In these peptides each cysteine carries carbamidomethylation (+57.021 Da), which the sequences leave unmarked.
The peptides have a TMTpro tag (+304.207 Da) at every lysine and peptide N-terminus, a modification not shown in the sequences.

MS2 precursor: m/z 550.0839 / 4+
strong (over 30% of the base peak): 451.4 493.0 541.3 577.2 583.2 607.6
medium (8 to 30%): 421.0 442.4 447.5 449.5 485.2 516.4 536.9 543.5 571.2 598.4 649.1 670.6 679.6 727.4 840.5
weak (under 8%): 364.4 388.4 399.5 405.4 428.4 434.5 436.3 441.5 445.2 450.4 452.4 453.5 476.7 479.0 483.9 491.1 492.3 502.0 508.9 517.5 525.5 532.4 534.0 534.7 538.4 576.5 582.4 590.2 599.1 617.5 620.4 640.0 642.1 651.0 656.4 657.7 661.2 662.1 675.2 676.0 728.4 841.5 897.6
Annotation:
| m/z | ion |
|---|---|
| 451.4 | y1 +K |
| 442.4 | y2 2+ +K |
| 543.5 | y4 2+ +TT |
| 651.0 | y6 2+ +SQ |
| 679.6 | y7 2+ +G |
| 656.4 | b3 +FGF |
| 727.4 | b4 +A |
| 840.5 | b5 +I |
| 421.0 | b5 2+ |
| 897.6 | b6 +G |
| 449.5 | b6 2+ |
| 493.0 | b7 2+ +S |
| 607.6 | b9 2+ +QT |
| 670.6 | y7-H2O 2+ |
| 649.1 | b10-H2O 2+ |
| 728.4 | b4 iso1 |
| 841.5 | b5 iso1 |
Candidate peptides:
#1 FGFAIGSQTTKK (99%)
PTMs: only the fixed ones
Theoretical neutral mass: 2196.3088 Da
Mass error: -1.1 ppm
Matched intensity: 45%
Backbone bonds with an ion: 9 of 11
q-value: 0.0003
Protein: PEST proteolytic signal-containing nuclear protein (PCNP, Q8WW12)
Residues: 71-82

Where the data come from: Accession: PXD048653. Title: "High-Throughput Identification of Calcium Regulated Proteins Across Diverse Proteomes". Origin (species): Homo sapiens. Experimental condition: strain: HEK293T; material: cell lysate, soluble fraction after heating; treatment: thermal gradient 42-62 °C (PISA); fraction: 2. The protease here was trypsin. Acquisition details: instrument Orbitrap Eclipse, fragmentation CID. Fragments were measured at unit resolution, so match them within 0.5 m/z.